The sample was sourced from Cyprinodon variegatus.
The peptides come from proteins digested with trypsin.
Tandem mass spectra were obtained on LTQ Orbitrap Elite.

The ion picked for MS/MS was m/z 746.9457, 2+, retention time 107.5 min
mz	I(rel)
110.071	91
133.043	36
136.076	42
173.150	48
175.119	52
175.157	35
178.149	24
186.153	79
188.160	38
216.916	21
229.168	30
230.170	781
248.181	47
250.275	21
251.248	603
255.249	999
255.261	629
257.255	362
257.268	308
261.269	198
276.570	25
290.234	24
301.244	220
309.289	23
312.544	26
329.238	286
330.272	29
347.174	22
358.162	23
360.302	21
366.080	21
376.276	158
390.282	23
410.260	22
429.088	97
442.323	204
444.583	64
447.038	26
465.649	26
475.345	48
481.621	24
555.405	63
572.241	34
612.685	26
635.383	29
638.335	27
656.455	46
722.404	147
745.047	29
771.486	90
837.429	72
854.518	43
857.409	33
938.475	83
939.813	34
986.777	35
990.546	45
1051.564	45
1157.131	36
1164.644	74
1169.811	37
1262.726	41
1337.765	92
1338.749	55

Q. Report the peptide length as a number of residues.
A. Peptide length = 9 residues.

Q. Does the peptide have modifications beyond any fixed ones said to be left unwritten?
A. Yes, the peptide carries a TMT 6/10/11-plex tag on the N-terminus, carbamidomethylation on C7 and a TMT 6/10/11-plex tag on K9.

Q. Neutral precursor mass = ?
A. 1491.877 Da, where the mass equals 2 times (m/z − 1.00728).

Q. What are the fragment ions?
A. y1 +K[+229.1629] 376.276 | y2 +V 475.345 | y3 +C[+57.0215] 635.383 | y4 +S 722.404 | y5 +D 837.429 | y6 +T 938.475 | y7 +L 1051.564 | y8 +L 1164.644 | b1 +[+229.1629]-V 329.238 | b2 +L 442.323 | b3 +L 555.405 | b4 +T 656.455 | b5 +D 771.486 | a1 301.244 | immonium C(cam) 133.043 | tag ion 230.170

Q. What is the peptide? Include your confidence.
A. [+229.1629]-VLLTDSC[+57.0215]VK[+229.1629]
Assignment confidence: very high, 99%

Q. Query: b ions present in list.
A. b1, b2, b3, b4 and b5.

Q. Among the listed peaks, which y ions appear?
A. y1, y2, y3, y4, y5, y6, y7 and y8.

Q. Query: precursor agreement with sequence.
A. Error in ppm: +2.1 (calculated m/z 746.9441).

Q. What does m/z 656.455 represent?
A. m/z 656.455, ion b4, the first 4 residues (VLLT), charge 1+.